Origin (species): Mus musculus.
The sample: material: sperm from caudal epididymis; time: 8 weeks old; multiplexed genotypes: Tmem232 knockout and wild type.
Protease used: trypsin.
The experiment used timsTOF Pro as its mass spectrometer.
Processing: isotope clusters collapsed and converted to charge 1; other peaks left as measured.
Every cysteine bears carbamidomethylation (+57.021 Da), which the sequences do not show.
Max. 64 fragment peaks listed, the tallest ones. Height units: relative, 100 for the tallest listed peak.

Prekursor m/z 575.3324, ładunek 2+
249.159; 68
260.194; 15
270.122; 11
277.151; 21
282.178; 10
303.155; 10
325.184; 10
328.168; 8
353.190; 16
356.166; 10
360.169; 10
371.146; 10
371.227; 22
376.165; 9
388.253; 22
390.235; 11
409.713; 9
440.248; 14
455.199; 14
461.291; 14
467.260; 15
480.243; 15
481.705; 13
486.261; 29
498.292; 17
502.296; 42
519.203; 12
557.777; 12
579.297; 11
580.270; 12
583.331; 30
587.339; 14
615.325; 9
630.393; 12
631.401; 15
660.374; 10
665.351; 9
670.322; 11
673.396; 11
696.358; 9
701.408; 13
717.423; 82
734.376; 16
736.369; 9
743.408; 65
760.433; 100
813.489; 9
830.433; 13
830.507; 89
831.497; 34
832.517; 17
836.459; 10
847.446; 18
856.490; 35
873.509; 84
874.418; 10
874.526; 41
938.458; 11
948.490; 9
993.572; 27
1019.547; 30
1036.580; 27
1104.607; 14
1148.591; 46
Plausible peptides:
1) LYLSK[Carbamyl]NQLK (confidence 0.90)
PTMs: carbamylation on K5
Monoisotopic mass: 1148.6554 Da
Precursor mass error: -4.4 ppm
Bonds covered: 7 of 8
Source protein: Decorin (Dcn, P28654)
Peak annotations:
260.19 → y2
388.25 → y3
502.30 → y4
673.40 → y5
760.43 → y6
873.51 → y7
1036.58 → y8
277.15 → b2
390.24 → b3
371.23 → y3-NH3
743.41 → y6-NH3
856.49 → y7-NH3
1019.55 → y8-NH3
249.16 → a2
486.26 → LSK[Carbamyl]N internal